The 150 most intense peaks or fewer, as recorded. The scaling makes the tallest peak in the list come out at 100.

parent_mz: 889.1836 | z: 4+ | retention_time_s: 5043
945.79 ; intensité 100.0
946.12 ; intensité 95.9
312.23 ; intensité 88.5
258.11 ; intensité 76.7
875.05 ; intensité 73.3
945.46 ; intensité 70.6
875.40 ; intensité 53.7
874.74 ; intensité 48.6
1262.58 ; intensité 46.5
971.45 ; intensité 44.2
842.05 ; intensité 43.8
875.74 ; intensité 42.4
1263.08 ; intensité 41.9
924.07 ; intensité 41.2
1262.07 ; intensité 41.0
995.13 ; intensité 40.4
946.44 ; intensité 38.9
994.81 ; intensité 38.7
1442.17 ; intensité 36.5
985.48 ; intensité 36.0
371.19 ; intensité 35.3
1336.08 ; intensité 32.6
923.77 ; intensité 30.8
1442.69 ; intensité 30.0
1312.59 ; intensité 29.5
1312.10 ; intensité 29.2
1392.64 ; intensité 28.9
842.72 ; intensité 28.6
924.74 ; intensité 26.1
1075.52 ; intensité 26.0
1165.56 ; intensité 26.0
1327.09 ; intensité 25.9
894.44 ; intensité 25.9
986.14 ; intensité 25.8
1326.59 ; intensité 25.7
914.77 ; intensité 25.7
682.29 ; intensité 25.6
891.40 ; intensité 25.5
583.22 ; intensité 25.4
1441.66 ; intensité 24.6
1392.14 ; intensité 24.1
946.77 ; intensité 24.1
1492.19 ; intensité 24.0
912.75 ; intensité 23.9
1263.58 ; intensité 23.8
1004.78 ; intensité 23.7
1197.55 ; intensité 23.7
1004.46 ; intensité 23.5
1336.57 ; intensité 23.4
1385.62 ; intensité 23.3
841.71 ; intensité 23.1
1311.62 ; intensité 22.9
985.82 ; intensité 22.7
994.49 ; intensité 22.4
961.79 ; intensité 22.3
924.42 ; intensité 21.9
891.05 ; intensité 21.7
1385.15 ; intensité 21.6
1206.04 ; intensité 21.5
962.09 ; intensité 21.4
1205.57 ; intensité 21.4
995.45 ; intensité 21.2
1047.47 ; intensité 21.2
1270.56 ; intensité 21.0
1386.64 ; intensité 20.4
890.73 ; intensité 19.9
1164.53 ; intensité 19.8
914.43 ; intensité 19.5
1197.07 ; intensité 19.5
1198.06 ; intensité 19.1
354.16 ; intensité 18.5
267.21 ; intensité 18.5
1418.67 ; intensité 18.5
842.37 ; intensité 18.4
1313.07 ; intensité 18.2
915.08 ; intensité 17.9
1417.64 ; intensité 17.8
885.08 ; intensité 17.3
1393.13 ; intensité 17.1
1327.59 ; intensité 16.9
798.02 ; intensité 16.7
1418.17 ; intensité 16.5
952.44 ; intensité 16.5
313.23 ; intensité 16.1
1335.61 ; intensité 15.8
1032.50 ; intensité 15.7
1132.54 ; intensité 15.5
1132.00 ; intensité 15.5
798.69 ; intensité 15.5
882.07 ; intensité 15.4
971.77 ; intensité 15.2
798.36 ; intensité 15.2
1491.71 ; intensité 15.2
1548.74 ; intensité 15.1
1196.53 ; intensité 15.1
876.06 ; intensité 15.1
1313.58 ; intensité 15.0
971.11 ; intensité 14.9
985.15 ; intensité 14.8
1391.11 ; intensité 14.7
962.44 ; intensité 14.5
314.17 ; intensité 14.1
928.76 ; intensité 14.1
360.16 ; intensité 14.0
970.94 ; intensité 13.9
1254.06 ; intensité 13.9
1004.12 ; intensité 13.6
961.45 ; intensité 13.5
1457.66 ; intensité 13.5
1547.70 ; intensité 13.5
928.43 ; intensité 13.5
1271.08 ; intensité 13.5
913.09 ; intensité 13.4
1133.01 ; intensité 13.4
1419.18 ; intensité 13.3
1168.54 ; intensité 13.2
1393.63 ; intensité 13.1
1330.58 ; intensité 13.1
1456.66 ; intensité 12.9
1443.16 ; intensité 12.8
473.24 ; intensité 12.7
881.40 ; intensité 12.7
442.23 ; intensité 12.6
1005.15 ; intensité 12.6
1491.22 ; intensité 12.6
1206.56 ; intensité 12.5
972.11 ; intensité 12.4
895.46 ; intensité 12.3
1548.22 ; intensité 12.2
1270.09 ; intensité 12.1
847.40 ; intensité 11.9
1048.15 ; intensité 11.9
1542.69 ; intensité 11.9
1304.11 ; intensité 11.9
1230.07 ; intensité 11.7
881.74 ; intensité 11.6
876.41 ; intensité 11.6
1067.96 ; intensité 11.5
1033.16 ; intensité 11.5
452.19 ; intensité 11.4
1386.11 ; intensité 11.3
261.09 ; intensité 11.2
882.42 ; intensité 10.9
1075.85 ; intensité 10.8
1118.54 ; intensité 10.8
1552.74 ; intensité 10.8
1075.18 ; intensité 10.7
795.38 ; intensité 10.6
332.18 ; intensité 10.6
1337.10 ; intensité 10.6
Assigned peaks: 332.18 y3, 994.81 y26^3, 312.23 b3, 894.44 b9, 1542.69 b14, 1417.64 b25^2, 945.46 b25^3, 1491.22 b26^2, 314.17 y3-H2O, 442.23 y4-H2O, 1547.70 y27-NH3^2, 313.23 b3 M+1, 945.79 b25^3 M+1, 946.12 b25^3 M+2, 946.44 b25^3 M+3, 1491.71 b26^2 M+1
Likeliest peptide: VLVMEGAGHPC[Carbamidomethyl]YLDKPDEWHTGLLDFLQELA - low, 60% / none of these - low, 40%

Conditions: The biological material was derived from Rattus norvegicus. Sample conditions: treatment: vehicle (DMSO); dose: 0 µM (1% DMSO); time: 24 h. The protease used was trypsin. MS used: Q Exactive.